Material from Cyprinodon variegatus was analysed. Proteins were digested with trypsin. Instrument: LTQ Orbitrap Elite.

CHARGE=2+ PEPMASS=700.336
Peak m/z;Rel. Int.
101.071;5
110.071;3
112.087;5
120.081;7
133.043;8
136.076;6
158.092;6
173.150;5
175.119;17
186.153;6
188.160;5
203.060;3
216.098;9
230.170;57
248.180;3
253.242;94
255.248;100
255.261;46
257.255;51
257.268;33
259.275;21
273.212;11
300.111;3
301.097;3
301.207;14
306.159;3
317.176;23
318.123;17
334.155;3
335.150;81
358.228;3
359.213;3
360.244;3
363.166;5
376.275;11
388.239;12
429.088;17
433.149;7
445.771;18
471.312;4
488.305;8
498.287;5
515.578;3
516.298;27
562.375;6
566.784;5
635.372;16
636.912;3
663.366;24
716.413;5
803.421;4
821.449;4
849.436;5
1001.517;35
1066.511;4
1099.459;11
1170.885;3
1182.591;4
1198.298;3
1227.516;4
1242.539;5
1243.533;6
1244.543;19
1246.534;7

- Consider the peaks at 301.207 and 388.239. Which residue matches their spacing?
  Between the peaks lies a gap of 87.032, matching serine (S), for which the residue mass is 87.032.

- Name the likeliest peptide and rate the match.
  (tmt)-ASQFWTDC(cam)R
Probability: 99%

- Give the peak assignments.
  175.119 y1+, 335.150 y2+, 1099.459 y8+, 301.207 b1+, 388.239 b2+, 516.298 b3+, 663.366 b4+, 158.092 y1-NH3+, 318.123 y2-NH3+, 433.149 y3-NH3+, 498.287 b3-H2O+, 273.212 a1+, 360.244 a2+, 488.305 a3+, 635.372 a4+, 363.166 internal SQF, 101.071 imm Q, 112.087 imm R-NH3, 120.081 imm F, 133.043 imm C(cam), 230.170 intact tag

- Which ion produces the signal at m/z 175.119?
  The peak at m/z 175.119 is assigned to y1+, which represents the last residue (R), charge 1+.

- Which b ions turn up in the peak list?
  b1, b2, b3 and b4.

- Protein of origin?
  long-chain-fatty-acid--CoA ligase (A0A3Q2E6S1), residues 305 to 313.